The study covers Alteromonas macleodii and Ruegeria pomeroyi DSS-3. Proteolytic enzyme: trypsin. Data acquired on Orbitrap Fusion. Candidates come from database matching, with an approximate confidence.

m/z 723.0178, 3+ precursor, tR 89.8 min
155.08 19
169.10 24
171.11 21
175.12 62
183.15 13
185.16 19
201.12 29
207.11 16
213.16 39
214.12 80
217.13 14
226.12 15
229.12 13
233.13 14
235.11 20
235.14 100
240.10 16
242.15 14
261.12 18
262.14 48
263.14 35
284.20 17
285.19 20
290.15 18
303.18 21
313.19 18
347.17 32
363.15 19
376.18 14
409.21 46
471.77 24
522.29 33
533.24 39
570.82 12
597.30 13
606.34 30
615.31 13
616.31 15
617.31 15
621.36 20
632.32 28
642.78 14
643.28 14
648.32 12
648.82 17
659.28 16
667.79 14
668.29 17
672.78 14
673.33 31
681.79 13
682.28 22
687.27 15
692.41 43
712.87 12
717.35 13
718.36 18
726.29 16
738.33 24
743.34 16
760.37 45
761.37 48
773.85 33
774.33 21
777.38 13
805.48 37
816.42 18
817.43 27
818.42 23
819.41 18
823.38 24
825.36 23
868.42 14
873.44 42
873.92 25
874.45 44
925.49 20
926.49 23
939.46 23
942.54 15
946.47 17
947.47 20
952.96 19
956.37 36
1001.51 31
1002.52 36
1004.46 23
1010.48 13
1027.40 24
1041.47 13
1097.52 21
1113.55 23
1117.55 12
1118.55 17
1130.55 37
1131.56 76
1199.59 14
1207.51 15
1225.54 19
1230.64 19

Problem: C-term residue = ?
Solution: K, that is, lysine.

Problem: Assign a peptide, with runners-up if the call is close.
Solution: YVDGDHGPDAPTHLAVIFDK (prob. 0.99)

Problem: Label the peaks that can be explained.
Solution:
mz,ion
235.14,a2
262.14,y2
263.14,b2
284.20,internal LAV
376.18,internal IFD
409.21,y3
471.77,y8++
522.29,y4
570.82,y10++
597.30,y17+++
606.34,y11++
621.36,y5
659.28,a6
672.78,b13-H2O++
681.79,b13++
687.27,b6
692.41,y6
717.35,precursor-NH3+++
726.29,b7-H2O
738.33,b14++
773.85,b15++
805.48,y7
823.38,b16++
942.54,y8
952.96,y18++
956.37,b9
1027.40,b10
1207.51,b12-H2O
Another precursor seems to contribute: AAAVEQLQVWGDR/2 at m/z 721.87, with y1 175.12, b3 214.12, y2 290.15, b4 313.19, y3 347.17, y4 533.24, y5 632.32, y8 1001.51, y9 1130.55